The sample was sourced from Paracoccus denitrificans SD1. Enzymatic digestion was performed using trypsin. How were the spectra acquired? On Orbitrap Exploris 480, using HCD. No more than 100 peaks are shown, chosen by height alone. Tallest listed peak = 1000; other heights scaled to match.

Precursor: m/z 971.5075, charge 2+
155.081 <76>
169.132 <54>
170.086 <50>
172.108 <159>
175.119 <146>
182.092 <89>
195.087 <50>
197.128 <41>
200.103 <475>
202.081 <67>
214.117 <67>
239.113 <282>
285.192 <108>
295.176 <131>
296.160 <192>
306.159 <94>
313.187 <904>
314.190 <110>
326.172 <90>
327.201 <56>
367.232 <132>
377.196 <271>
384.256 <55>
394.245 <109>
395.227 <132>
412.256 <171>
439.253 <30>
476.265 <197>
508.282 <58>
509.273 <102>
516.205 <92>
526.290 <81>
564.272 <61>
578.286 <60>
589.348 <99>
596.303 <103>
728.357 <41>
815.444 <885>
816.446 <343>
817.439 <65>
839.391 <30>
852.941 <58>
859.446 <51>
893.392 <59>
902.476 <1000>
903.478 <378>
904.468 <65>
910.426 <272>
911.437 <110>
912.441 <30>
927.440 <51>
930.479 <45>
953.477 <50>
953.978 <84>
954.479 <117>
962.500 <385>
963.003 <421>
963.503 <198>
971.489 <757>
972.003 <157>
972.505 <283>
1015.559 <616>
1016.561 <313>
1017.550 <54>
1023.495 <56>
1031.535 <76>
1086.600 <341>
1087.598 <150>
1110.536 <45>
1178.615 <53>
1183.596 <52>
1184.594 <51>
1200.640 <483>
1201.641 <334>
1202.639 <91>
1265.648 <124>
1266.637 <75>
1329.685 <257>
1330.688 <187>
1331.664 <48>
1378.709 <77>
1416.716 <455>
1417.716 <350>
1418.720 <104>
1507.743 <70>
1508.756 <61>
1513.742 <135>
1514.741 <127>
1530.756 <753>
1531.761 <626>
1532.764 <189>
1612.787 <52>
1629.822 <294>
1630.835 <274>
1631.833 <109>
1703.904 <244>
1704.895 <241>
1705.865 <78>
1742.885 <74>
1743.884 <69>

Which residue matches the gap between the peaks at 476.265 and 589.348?
The residue mass of leucine or isoleucine (L/I) is 113.084, which matches the gap of 113.083.

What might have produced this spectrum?
QALVNSENALSPEIVAMR
Est. probability: 0.99

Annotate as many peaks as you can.
175.12 y1+
306.16 y2+
377.20 y3+
476.27 y4+
589.35 y5+
815.44 y7+
902.48 y8+
1015.56 y9+
508.28 y9++
1086.60 y10+
1200.64 y11+
1329.69 y12+
1416.72 y13+
1530.76 y14+
1629.82 y15+
200.10 b2+
313.19 b3+
412.26 b4+
1513.74 y14-NH3+
1612.79 y15-NH3+
182.09 b2-H2O+
295.18 b3-H2O+
296.16 b3-NH3+
394.25 b4-H2O+
395.23 b4-NH3+
509.27 b5-NH3+
596.30 b6-NH3+
839.39 b8-NH3+
910.43 b9-NH3+
1110.54 b11-NH3+
172.11 a2+
285.19 a3+
962.50 precursor-H2O++
202.08 internal-NS
214.12 internal-VN
327.20 internal-LVN
439.25 internal-PEIV
314.19 b3+ 13C
816.45 y7+ 13C
903.48 y8+ 13C
911.44 b9-NH3+ 13C
912.44 b9-NH3+ 13C2
963.00 precursor-H2O++ 13C
963.50 precursor-H2O++ 13C2
1016.56 y9+ 13C
1087.60 y10+ 13C
1201.64 y11+ 13C
1202.64 y11+ 13C2
1330.69 y12+ 13C
1417.72 y13+ 13C
1418.72 y13+ 13C2
1514.74 y14-NH3+ 13C
1531.76 y14+ 13C
1532.76 y14+ 13C2
1630.84 y15+ 13C
1631.83 y15+ 13C2
Probably co-isolated: THPVEISFTATDVAGLAGR, charge 2, m/z 971.51; its peaks: b2+ 239.11, y12+ 1178.62, b11+ 1184.59, y13+ 1265.65, y17+ 1703.90